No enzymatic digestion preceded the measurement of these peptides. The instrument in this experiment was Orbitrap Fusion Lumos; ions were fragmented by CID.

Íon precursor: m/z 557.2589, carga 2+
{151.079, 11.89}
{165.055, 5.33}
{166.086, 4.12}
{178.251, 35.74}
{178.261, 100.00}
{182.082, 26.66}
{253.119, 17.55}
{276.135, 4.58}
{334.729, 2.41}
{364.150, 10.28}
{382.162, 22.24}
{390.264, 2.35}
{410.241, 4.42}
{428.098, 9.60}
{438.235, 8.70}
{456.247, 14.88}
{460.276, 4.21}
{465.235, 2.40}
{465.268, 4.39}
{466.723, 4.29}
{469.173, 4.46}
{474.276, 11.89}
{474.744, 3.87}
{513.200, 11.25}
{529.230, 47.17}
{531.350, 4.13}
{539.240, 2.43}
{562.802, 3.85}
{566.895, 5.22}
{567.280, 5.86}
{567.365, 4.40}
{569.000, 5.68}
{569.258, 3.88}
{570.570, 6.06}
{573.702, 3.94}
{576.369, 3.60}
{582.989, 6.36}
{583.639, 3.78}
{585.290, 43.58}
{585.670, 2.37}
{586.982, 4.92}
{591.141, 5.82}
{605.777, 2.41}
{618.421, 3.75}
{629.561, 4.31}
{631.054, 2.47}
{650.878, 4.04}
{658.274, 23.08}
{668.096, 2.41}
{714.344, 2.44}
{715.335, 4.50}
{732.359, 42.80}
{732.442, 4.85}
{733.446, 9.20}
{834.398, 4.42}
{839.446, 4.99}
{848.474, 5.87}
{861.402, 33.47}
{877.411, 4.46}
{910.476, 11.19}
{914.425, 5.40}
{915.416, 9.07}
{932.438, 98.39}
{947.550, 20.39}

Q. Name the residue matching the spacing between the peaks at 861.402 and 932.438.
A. A difference of 71.036 is observed; it matches alanine (A), residue mass 71.037.

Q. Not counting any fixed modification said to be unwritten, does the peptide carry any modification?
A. Nope.

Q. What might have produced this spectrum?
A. EVNIEFEAY
Posterior probability: 0.99

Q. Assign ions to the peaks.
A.
182.08 y1
253.12 y2
382.16 y3
529.23 y4
658.27 y5
456.25 b4
585.29 b5
732.36 b6
861.40 b7
932.44 b8
364.15 y3-H2O
438.24 b4-H2O
567.28 b5-H2O
714.34 b6-H2O
715.34 b6-NH3
914.43 b8-H2O
915.42 b8-NH3

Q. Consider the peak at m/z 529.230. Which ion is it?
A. The signal at m/z 529.230 corresponds to y4, namely the last 4 residues (FEAY), charge 1+.

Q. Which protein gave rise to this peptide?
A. BRCA2 and CDKN1A-interacting protein (BCCIP, Q9P287), residues 56 to 64.